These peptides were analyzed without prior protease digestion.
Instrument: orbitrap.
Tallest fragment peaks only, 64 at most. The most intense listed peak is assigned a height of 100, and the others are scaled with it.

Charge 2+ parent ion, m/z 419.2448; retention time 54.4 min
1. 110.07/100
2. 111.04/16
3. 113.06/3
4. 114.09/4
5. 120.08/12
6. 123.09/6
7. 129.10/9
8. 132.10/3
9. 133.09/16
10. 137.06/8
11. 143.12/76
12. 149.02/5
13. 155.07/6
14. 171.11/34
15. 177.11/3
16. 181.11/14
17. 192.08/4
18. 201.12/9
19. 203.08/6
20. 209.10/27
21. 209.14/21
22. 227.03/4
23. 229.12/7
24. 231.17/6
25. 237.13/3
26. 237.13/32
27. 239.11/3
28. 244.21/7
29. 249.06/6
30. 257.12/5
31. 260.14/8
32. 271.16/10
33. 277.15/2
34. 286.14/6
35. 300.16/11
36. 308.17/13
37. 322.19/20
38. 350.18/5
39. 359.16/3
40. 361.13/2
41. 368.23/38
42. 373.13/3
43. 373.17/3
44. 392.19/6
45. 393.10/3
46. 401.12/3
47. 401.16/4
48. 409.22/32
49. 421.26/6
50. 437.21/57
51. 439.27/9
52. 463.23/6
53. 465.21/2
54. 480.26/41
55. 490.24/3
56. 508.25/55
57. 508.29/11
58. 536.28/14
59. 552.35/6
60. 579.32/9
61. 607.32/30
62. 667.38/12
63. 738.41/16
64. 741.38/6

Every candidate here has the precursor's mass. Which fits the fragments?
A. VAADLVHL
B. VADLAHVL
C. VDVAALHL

Choose B, VADLAHVL.

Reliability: 99%
Ion assignments:
H immonium	110.07
y1-H2O	114.09
y1	132.10
a2	143.12
b2	171.11
y2	231.17
b3	286.14
internal-ADL	300.16
internal-AHV	308.17
internal-LAH	322.19
y3	368.23
y4-H2O	421.26
internal-DLAH	437.21
y4	439.27
y5	552.35
a6	579.32
b6	607.32
y6	667.38
y7	738.41